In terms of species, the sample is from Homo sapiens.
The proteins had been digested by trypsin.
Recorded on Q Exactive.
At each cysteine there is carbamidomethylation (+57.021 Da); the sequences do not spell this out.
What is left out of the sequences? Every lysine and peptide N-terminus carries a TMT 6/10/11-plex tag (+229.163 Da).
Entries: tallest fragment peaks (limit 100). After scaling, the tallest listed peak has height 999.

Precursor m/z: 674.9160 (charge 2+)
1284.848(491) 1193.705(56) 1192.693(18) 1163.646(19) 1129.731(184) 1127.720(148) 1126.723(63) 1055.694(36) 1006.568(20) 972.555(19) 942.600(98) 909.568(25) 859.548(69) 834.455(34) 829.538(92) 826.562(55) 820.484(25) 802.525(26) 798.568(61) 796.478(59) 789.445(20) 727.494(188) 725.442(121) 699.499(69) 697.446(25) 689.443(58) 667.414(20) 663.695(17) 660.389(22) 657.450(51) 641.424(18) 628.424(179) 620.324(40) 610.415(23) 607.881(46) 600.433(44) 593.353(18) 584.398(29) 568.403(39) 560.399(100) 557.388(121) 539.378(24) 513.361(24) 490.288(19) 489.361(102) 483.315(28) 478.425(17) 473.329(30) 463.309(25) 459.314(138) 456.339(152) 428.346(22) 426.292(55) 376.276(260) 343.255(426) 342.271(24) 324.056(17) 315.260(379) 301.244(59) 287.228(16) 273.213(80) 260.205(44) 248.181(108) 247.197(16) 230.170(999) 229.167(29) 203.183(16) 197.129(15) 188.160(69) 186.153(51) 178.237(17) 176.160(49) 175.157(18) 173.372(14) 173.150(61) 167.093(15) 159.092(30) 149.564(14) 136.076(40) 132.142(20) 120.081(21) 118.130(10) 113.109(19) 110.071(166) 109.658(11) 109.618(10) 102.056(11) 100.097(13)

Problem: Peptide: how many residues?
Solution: 8 residues in total.

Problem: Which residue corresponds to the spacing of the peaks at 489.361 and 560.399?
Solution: The match is alanine (A): gap 71.038, residue mass 71.037.

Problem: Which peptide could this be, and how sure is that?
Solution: LM[Oxidation]GLEALK (confidence 0.99)

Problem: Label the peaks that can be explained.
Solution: 102.056 immonium E, 230.170 intact tag, 315.260 a1, 343.255 b1, 376.276 y1, 426.292 b2-CH4SO, 483.315 b3-CH4SO, 489.361 y2, 490.288 b2, 560.399 y3, 660.389 b4, 689.443 y4, 725.442 b5-CH4SO, 789.445 b5, 796.478 b6-CH4SO, 802.525 y5, 859.548 y6, 909.568 b7-CH4SO